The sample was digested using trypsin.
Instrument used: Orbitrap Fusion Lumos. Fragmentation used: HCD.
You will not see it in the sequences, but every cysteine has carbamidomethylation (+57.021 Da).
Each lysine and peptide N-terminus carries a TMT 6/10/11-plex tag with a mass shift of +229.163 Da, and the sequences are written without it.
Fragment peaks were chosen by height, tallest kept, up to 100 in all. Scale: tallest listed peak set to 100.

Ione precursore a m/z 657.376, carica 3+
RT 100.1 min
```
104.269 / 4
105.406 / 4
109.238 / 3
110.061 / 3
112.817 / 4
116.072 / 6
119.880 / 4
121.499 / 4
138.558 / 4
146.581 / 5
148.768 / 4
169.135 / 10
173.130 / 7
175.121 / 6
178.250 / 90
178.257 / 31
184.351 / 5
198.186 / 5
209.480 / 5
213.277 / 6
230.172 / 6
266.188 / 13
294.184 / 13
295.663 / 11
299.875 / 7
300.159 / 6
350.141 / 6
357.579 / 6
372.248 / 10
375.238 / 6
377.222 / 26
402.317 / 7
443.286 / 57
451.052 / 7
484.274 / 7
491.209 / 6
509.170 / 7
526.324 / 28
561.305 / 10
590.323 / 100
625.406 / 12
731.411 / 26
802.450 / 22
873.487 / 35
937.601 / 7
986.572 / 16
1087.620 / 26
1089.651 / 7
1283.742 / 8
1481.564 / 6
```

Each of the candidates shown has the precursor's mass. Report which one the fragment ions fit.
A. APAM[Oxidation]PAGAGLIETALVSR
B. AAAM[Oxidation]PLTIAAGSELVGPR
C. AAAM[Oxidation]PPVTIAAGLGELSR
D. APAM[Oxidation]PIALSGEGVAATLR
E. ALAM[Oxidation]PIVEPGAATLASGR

C. Matches (b and y ions) = 1 for A, 5 for B, 12 for C, 2 for D and 1 for E.

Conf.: 99%
Interpreted peaks: 175.121 y(1)+, 375.238 y(3)+, 561.305 y(5)+, 731.411 y(7)+, 802.450 y(8)+, 873.487 y(9)+, 986.572 y(10)+, 1087.620 y(11)+, 1283.742 y(13)+, 372.248 b(2)+, 443.286 b(3)+, 590.323 b(4)+, 526.324 b(4)-CH4SO+, 294.184 int PPV, 300.159 int LGE, 230.172 intact tag